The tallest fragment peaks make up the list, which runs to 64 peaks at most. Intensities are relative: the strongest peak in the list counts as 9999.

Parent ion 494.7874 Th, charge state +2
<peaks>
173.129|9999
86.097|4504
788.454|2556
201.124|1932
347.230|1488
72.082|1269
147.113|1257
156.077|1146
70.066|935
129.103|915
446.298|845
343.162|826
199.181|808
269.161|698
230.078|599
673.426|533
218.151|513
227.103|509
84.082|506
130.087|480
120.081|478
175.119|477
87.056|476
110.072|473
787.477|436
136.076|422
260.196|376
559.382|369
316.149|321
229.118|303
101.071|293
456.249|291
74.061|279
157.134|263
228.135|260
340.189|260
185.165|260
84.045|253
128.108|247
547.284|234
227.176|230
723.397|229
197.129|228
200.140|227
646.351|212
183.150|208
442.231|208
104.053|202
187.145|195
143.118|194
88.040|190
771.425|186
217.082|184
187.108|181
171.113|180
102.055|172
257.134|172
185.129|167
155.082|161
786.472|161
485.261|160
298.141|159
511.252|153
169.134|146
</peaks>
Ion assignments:
ion	m/z
a2	173.129
L/I immonium	86.097
y7	788.454
b2	201.124
y3	347.230
V immonium	72.082
y1	147.113
y1-H2O	129.103
y4	446.298
internal LDN	343.162
internal DN	230.078
y6	673.426
K-NH3 immonium	84.082
y1-NH3	130.087
N immonium	87.056
y2	260.196
y5	559.382
b3	316.149
internal LD	229.118
internal LDNL	456.249
internal NL	228.135
internal NL-CO	200.140
internal DNLV	442.231
D immonium	88.040
y7-NH3	771.425
internal VS	187.108
b3-H2O	298.141
Top candidate: SLDNLVSLK (prob. 99%)
Formula: C43H77N11O15
Error: +0.2 ppm
Intensity explained: 72%
Bonds covered: 7 of 8
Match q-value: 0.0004
Protein match: YAG7-like dimerisation domain-containing protein (SMACR_08269, A0A8S8ZRD1)
Location: 92-100
Species: Sordaria macrospora

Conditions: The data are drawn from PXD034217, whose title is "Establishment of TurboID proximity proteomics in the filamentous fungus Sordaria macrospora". The analysed material came from Sordaria macrospora. Sample details: material: mycelium; medium: Sordaria Westergaard's medium with 50 nM biotin and 40 mg/L arginine; time: 4 days growth; treatment: biotin boost 10 µM, 30 min; extract: biotin affinity purification (Strep-Tactin). The sample was digested using trypsin. For these measurements the instrument was Q Exactive HF. Peaks come from MaxQuant's processed lists, in which most multiply charged fragments are given as 1+.